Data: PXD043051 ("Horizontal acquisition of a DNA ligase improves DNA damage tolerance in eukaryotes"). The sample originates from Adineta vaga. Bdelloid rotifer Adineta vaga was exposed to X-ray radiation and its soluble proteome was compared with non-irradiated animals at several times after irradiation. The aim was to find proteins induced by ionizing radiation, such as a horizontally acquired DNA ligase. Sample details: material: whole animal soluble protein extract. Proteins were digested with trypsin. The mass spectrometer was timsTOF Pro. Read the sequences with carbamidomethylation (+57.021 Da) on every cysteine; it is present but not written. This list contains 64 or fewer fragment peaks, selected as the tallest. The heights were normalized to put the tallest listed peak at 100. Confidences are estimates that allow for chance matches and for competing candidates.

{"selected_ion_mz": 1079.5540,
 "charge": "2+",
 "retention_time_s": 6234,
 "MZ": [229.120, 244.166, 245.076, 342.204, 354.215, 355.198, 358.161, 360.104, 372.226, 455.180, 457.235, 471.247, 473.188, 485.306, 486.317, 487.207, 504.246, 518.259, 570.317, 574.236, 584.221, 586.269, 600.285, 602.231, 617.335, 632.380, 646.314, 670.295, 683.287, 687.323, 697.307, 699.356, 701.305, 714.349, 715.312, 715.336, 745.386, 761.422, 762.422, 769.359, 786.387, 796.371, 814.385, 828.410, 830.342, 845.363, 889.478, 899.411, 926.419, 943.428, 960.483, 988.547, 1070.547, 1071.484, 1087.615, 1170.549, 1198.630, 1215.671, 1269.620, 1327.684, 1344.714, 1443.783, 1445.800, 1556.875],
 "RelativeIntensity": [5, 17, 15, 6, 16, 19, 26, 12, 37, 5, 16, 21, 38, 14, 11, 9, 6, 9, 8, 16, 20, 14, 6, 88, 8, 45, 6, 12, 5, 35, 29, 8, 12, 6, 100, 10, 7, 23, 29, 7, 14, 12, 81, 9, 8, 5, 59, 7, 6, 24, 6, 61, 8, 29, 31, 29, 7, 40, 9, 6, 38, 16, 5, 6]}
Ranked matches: {"DELDELVEQVVQEFLQPK": "99%"}
Elemental formula: C96H152N22O34 | Theoretical neutral mass: 2157.0841 Da | Precursor mass error: +4.3 ppm | Intensity explained: 82% | Backbone bonds with an ion: 15 of 17 | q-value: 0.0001 | Stretches of unproven order: D1-E2, P17-K18
Peak annotations: int(LD) at 229.120; y2 at 244.166; b2 at 245.076; int(ELV) at 342.204; y3-18 at 354.215; y3-17 at 355.198; b3 at 358.161; y3 at 372.226; b4-18 at 455.180; int(LDEL) at 471.247; b4 at 473.188; y4 at 485.306; int(ELDE) at 487.207; int(VQEF) at 504.246; int(QEFL) at 518.259; a5 at 574.236; b5-18 at 584.221; b5 at 602.231; y5 at 632.380; a6 at 687.323; b6-18 at 697.307; b6 at 715.312; y6 at 761.422; a7 at 786.387; b7-18 at 796.371; b7 at 814.385; y7 at 889.478; b8 at 943.428; y8 at 988.547; prec-18^2 at 1070.547; b9 at 1071.484; y9 at 1087.615; b10 at 1170.549; y10 at 1215.671; b11 at 1269.620; y11-17 at 1327.684; y11 at 1344.714; y12 at 1443.783; y13 at 1556.875